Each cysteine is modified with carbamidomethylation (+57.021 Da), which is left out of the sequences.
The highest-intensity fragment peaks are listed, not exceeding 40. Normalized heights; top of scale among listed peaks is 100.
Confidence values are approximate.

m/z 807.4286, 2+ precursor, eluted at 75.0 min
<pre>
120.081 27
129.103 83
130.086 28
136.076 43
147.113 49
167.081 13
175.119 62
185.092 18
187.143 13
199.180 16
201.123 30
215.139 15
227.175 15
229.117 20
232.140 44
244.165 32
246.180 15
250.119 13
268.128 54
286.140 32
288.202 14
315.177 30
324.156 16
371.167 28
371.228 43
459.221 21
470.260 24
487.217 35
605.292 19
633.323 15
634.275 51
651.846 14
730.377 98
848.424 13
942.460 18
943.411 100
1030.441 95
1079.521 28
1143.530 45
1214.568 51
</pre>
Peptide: GKVEEVELPPEYPK [very likely, 90%]
Explained intensity: 25%; From protein: type I protein arginine methyltransferase (PRMT1, Q4PLC2); Observed mass: 1612.843 Da
Matched peaks: 129.103 = y1-H2O, 130.086 = y1-NH3, 136.076 = imm Y, 147.113 = y1, 244.165 = y2, 633.323 = y5, 730.377 = y6

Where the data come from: The sample derives from Schistosoma mansoni. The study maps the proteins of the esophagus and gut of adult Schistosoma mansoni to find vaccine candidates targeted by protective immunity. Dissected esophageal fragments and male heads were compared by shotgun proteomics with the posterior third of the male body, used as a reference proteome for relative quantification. Recorded for this sample: material: male posterior third (back end); time: adult, 45 days after mouse infection; sex: male. Protease for the digest: trypsin.